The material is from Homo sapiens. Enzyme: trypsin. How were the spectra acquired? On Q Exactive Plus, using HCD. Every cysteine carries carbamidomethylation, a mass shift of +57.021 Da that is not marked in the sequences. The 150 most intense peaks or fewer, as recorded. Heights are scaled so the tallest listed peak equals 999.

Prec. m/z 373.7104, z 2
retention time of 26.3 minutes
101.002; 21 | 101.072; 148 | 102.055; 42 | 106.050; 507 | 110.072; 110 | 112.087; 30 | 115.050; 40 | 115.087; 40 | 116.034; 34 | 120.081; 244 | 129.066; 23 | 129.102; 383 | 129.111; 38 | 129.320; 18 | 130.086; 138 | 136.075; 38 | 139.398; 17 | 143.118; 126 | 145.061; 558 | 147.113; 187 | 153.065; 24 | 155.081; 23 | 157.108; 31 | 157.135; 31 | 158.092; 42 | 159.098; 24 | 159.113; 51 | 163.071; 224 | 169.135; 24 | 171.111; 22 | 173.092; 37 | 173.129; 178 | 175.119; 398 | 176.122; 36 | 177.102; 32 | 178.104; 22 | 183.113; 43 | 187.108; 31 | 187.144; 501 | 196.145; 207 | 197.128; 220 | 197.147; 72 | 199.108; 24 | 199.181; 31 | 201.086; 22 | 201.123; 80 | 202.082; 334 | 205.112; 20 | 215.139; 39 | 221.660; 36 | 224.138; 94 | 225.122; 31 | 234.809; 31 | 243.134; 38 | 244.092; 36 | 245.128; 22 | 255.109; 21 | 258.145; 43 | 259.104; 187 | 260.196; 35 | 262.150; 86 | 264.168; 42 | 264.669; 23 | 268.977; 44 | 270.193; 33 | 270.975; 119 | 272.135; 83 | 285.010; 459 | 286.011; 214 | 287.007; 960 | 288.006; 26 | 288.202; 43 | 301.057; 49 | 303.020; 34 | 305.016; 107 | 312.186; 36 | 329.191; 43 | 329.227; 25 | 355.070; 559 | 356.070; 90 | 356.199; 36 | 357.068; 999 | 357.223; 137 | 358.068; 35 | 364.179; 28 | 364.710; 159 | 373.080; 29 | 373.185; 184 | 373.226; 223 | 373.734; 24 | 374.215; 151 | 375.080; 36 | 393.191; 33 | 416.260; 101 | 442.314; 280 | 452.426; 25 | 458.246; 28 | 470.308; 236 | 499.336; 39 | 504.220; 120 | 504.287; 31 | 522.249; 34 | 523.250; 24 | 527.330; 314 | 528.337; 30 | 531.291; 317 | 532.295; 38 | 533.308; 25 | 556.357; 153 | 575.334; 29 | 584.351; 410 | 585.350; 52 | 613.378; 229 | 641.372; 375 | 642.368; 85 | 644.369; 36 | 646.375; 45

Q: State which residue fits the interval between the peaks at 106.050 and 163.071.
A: Spacing 57.021 -> glycine (G), residue mass 57.021.

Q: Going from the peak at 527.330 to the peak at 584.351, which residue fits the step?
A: The residue matching the gap of 57.021 is glycine (G), residue mass 57.021.

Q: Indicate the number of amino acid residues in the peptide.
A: Residue count: 8.

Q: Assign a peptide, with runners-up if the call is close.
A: RISIGGGS, probability 98%

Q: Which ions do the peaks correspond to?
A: 106.05 y_1, 112.09 imm(R-NH3), 129.11 a_1, 145.06 y_2-H2O, 163.07 y_2, 202.08 y_3-H2O, 258.15 int SIG, 259.10 y_4-H2O, 264.17 b_5++, 264.67 b_5++ M+1, 270.19 b_2, 312.19 b_7-H2O++, 329.23 a_3, 357.22 b_3, 442.31 a_4, 470.31 b_4, 499.34 a_5, 527.33 b_5, 528.34 b_5 M+1, 556.36 a_6, 584.35 b_6, 585.35 b_6 M+1, 613.38 a_7, 641.37 b_7